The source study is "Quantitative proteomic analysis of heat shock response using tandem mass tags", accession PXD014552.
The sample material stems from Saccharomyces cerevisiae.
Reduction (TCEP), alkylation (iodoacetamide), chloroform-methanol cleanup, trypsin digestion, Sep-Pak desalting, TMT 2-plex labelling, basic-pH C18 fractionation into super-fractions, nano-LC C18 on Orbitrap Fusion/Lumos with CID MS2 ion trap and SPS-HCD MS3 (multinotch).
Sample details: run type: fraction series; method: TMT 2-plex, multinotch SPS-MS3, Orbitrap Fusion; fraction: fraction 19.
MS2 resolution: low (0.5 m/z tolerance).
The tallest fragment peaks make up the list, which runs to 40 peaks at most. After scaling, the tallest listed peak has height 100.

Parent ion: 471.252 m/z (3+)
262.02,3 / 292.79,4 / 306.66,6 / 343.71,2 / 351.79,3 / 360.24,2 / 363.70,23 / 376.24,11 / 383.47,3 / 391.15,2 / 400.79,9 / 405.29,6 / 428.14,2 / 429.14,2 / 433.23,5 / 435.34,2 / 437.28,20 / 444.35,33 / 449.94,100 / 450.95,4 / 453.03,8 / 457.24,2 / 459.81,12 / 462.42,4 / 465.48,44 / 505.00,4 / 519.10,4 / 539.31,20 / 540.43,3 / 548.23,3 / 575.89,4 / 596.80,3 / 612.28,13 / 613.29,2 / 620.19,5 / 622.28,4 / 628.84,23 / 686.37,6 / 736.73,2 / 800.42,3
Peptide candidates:
#1 [TMT6plex]-SGTHNM[Oxidation]YK[TMT6plex] (high, 99%)
Mods: a TMT 6/10/11-plex tag on the N-terminus, oxidation on M6 and a TMT 6/10/11-plex tag on K8 | Calculated mass: 1410.7331 Da | Explained intensity: 41% | Bond coverage: 5 of 7 | Precursor neutral mass: 1410.734 Da | Order taken from the database: G2-H4
Marked peaks: 465.48 = p-H2O^3+; 363.70 = b5^2+; 539.31 = y2; 437.28 = b6^2+; 612.28 = b4; 376.24 = y1; 400.79 = y4^2+; 686.37 = y3; 306.66 = b4^2+; 800.42 = y4; 548.23 = y7^2+; 540.43 = y2 M+1; 613.29 = b4 M+1; 343.71 = y3^2+; 457.24 = b3-H2O